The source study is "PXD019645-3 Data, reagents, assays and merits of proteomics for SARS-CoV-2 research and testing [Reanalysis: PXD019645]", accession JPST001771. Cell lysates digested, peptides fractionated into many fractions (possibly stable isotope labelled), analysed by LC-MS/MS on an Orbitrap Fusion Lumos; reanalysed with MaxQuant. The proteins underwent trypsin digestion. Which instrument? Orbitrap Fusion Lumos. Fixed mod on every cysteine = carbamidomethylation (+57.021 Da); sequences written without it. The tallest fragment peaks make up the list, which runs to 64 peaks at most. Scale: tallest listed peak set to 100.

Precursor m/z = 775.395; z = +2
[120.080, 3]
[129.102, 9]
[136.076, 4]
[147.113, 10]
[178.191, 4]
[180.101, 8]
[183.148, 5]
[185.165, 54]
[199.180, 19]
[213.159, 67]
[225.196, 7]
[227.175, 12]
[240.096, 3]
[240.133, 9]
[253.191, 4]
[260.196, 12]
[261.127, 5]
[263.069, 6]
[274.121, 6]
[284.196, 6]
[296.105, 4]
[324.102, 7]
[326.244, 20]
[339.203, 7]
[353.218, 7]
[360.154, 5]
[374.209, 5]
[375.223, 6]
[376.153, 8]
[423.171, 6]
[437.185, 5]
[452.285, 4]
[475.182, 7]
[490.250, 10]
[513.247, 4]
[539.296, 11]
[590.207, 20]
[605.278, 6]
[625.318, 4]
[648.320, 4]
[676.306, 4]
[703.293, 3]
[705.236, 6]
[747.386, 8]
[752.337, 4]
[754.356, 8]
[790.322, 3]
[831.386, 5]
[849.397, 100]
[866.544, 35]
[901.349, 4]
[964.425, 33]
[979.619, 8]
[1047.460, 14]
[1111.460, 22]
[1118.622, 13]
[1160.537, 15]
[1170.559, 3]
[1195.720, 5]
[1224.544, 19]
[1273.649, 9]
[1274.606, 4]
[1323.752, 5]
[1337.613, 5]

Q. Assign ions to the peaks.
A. y1 (147.113) | y2 (260.196) | y3 (375.223) | y4 (490.250) | y5 (605.278) | y7 (849.397) | y8 (964.425) | y9 (1111.460) | y10 (1224.544) | b2 (213.159) | b3 (326.244) | y1-H2O (129.102) | y7-H2O (831.386) | y9-CH4SO (1047.460) | y10-CH4SO (1160.537) | a2 (185.165) | internal-II-CO (199.180) | internal-II (227.175) | internal-LM(+15.99) (261.127) | internal-M(+15.99)D (263.069) | internal-DPF (360.154) | internal-ILM(+15.99) (374.209) | internal-LM(+15.99)D (376.153) | internal-DPFD (475.182) | internal-PFDDD (590.207) | internal-PFDDDL (703.293) | Imm-F (120.080)

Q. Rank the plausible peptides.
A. VIILM(+15.99)DPFDDDLK
Assignment confidence: very high

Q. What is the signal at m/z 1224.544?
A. m/z 1224.544: y10, the last 10 residues (LMDPFDDDLK), charge 1+.

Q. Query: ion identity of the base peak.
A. The peak at m/z 849.397 belongs to y7, i.e. the last 7 residues (PFDDDLK), charge 1+.

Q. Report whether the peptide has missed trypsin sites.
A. Zero.